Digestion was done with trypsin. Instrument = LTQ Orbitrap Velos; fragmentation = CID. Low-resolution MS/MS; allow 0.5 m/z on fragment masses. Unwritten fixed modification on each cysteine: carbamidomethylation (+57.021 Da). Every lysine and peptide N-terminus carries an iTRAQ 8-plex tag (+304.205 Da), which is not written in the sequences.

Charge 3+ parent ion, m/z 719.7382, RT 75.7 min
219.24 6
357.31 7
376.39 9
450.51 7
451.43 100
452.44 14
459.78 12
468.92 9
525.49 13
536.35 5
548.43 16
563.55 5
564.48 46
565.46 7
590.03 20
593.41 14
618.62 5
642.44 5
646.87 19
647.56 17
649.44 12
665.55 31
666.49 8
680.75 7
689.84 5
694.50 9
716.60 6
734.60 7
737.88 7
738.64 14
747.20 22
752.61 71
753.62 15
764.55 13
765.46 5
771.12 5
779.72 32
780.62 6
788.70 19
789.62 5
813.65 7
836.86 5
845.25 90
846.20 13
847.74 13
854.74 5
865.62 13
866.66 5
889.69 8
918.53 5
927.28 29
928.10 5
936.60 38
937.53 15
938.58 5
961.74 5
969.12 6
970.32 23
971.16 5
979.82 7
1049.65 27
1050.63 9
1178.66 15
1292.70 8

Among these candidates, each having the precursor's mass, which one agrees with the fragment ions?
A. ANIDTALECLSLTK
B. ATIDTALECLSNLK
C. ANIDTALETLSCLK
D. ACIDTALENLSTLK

Candidate D, ACIDTALENLSTLK.

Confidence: high, 99%
Matched peaks:
- 376.39: b1
- 451.43: y1
- 452.44: y1+i
- 468.92: b6(2+)
- 525.49: b7(2+)
- 536.35: b2
- 564.48: y2
- 565.46: y2+i
- 590.03: b8(2+)
- 646.87: b9(2+) or y9(2+)
- 649.44: b3
- 665.55: y3
- 666.49: y3+i
- 694.50: b10-H2O(2+)
- 734.60: y4-H2O
- 747.20: b11(2+)
- 752.61: y4
- 753.62: y4+i
- 764.55: b4
- 765.46: b4+i
- 788.70: b12-H2O(2+)
- 845.25: b13-H2O(2+)
- 847.74: y5-H2O
- 865.62: y5
- 866.66: y5+i
- 918.53: b6-H2O
- 936.60: b6
- 937.53: b6+i
- 961.74: y6-H2O
- 979.82: y6
- 1049.65: b7
- 1050.63: b7+i
- 1178.66: b8
- 1292.70: b9